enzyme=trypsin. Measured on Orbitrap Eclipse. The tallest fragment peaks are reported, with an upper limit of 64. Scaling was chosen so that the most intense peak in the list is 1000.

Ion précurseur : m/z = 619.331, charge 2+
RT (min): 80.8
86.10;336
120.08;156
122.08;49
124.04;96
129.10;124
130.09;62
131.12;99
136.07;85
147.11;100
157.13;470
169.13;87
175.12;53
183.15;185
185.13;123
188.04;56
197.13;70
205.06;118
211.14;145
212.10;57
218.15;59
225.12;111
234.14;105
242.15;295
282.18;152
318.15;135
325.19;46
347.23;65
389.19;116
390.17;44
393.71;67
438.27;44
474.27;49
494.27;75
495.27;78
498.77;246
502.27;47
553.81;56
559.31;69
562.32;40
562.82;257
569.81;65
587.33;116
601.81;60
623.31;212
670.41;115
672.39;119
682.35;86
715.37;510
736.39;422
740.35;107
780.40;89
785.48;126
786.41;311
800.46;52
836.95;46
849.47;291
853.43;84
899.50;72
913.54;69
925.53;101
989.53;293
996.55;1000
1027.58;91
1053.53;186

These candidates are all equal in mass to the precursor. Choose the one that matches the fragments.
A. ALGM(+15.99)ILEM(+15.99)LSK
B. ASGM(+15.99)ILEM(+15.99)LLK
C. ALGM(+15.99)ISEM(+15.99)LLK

Which one? A, ALGM(+15.99)ILEM(+15.99)LSK.

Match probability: 99%
Annotation: 157.13: a2, 736.39: y6, 86.10: imm L/I, 242.15: b3, 989.53: y9-CH4SO, 849.47: y7, 623.31: y5, 1053.53: y9, 318.15: internal-LGM(+15.99), 785.48: y7-CH4SO, 129.10: y1-H2O, 185.13: b2, 672.39: y6-CH4SO, 389.19: b4, 587.33: precursor-CH4SO^2+, 234.14: y2, 147.11: y1, 494.27: y4, 559.31: y5-CH4SO, 347.23: y3, 130.09: y1-NH3, 474.27: a5, 502.27: b5, 325.19: b4-CH4SO, 390.17: internal-LEM(+15.99), 438.27: b5-CH4SO